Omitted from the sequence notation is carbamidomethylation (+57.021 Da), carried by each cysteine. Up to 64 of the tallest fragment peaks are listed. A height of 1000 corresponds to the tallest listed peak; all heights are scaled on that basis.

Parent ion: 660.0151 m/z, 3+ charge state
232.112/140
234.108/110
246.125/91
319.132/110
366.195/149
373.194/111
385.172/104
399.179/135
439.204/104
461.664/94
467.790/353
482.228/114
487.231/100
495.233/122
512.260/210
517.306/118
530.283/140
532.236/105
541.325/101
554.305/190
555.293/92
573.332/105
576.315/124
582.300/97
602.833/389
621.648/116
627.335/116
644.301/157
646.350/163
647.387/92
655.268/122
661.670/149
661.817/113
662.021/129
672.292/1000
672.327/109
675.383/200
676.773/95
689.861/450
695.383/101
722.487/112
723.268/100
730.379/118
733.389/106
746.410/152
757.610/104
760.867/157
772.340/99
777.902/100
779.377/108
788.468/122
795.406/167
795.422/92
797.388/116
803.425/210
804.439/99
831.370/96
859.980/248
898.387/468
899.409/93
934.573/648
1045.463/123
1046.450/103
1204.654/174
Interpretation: VCLNLSSPAMFHYVLVK
ID confidence: 0.99
Competing matches: none
Modifications: only the fixed ones; Elemental formula: C91H144N22O23S2; Explained intensity: 25%; Bonds covered: 8 of 16; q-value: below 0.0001; Precursor neutral mass: 1977.023 Da
Matched peaks:
232.112/140 = a(2)
234.108/110 = n/a
246.125/91 = n/a
319.132/110 = n/a
366.195/149 = n/a
373.194/111 = b(3)
385.172/104 = n/a
399.179/135 = n/a
439.204/104 = n/a
461.664/94 = n/a
467.790/353 = n/a
482.228/114 = n/a
487.231/100 = b(4)
495.233/122 = n/a
512.260/210 = n/a
517.306/118 = n/a
530.283/140 = n/a
532.236/105 = n/a
541.325/101 = n/a
554.305/190 = y(9)++
555.293/92 = n/a
573.332/105 = n/a
576.315/124 = n/a
582.300/97 = b(5)-H2O
602.833/389 = y(10)++
621.648/116 = n/a
627.335/116 = n/a
644.301/157 = n/a
646.350/163 = y(11)++
647.387/92 = n/a
655.268/122 = n/a
661.670/149 = n/a
661.817/113 = n/a
662.021/129 = n/a
672.292/1000 = n/a
672.327/109 = n/a
675.383/200 = n/a
676.773/95 = n/a
689.861/450 = y(12)++
695.383/101 = n/a
722.487/112 = n/a
723.268/100 = n/a
730.379/118 = n/a
733.389/106 = n/a
746.410/152 = y(13)++
757.610/104 = n/a
760.867/157 = b(13)++
772.340/99 = n/a
777.902/100 = n/a
779.377/108 = n/a
788.468/122 = n/a
795.406/167 = n/a
795.422/92 = n/a
797.388/116 = n/a
803.425/210 = y(14)++
804.439/99 = n/a
831.370/96 = n/a
859.980/248 = y(15)++
898.387/468 = n/a
899.409/93 = n/a
934.573/648 = n/a
1045.463/123 = n/a
1046.450/103 = n/a
1204.654/174 = y(10)

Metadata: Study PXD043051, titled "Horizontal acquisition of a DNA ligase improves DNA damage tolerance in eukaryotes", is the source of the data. Sample from Adineta vaga. Experimental condition: material: whole animal soluble protein extract. The protease used was trypsin. Recorded on timsTOF Pro.